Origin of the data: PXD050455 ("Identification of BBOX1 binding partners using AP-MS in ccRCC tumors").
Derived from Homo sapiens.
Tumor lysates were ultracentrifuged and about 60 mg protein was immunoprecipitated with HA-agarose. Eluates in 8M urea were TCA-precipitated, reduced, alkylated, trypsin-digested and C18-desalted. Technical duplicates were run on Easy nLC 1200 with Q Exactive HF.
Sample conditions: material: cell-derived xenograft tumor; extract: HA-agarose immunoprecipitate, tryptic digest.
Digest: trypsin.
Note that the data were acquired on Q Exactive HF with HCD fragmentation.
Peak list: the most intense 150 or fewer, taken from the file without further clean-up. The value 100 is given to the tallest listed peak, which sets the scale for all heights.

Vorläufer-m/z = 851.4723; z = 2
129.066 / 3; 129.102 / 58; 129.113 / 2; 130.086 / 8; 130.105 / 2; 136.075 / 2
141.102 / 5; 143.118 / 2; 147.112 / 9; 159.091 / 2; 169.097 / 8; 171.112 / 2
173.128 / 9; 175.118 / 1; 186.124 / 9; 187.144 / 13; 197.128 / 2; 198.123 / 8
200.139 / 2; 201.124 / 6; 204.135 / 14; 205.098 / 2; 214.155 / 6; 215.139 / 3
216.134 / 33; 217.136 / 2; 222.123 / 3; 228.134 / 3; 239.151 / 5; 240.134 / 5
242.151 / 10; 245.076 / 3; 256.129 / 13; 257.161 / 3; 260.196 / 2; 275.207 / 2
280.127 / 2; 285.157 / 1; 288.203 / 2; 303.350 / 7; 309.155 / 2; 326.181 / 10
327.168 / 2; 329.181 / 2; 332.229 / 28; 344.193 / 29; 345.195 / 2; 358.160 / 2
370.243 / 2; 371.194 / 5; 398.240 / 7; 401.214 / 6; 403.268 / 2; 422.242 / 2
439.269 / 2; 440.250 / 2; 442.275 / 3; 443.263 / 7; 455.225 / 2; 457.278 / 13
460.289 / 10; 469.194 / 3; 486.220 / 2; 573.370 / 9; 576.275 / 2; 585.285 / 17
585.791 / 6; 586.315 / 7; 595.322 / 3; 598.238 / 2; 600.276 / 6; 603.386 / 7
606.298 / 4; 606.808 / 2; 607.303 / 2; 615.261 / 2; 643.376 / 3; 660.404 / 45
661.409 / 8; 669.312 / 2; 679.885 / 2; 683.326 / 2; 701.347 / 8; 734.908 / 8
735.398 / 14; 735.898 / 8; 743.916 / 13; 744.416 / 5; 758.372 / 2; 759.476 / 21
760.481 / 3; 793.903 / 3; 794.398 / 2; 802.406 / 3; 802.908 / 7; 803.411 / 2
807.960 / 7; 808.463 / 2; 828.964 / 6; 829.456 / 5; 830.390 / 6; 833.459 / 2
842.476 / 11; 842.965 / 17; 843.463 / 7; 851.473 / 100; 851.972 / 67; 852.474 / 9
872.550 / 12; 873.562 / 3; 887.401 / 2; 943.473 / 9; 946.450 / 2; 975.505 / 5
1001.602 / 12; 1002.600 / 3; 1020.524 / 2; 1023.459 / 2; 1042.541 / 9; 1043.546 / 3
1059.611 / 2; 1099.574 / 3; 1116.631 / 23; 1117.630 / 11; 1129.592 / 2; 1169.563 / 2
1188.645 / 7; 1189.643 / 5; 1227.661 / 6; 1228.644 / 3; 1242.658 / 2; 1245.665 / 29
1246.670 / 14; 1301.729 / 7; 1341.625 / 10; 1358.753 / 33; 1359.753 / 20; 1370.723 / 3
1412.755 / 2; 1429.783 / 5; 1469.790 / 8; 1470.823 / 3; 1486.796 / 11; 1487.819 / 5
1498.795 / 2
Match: SKQLEDELVSLQK(+57.02)K (0.75)
Precursor neutral mass: 1700.930 Da
Ion assignments: y1-18 (129.102) | y1-17 (130.086) | y1-18+i (130.105) | y1 (147.112) | internal SL-28 (173.128) | b2-18 (198.123) | internal SL (201.124) | internal QL-28 (214.155) | b2 (216.134) | b2+i (217.136) | internal QL (242.151) | internal ED (245.076) | internal KQ (257.161) | b3-18 (326.181) | b3-17 (327.168) | internal SLQ (329.181) | y2 (332.229) | b3 (344.193) | b3+i (345.195) | internal LED (358.160) | internal KQL (370.243) | internal QLE (371.194) | b4-18 (439.269) | b4-17 (440.250) | y3-18 (442.275) | y3-17 (443.263) | b4 (457.278) | y3 (460.289) | internal QLED (486.220) | y4 (573.370) | b5 (586.315) | y5-17 (643.376) | y5 (660.404) | y5+i (661.409) | y11(2+) (679.885) | b6-18 (683.326) | b6 (701.347) | y12-18(2+) (734.908) | y12-17(2+) (735.398) | y12-17(2+)+i (735.898) | y12(2+) (743.916) | y12(2+)+i (744.416) | y6 (759.476) | y6+i (760.481) | y13(2+) (807.960) | y13(2+)+i (808.463) | b7 (830.390) | parent-18(2+) (842.476) | parent-17(2+) (842.965) | parent-17(2+)+i (843.463) | parent(2+) (851.473) | parent(2+)+i (851.972) | parent(2+)+2i (852.474) | y7 (872.550) | b8 (943.473) | y8 (1001.602) | y8+i (1002.600) | b9 (1042.541) | b9+i (1043.546) | y9 (1116.631) | y9+i (1117.630) | b10 (1129.592) | y10-18 (1227.661) | y10-17 (1228.644) | b11 (1242.658) | y10 (1245.665) | y10+i (1246.670) | y11 (1358.753) | y11+i (1359.753) | b12 (1370.723) | y12-17 (1469.790) | y12 (1486.796)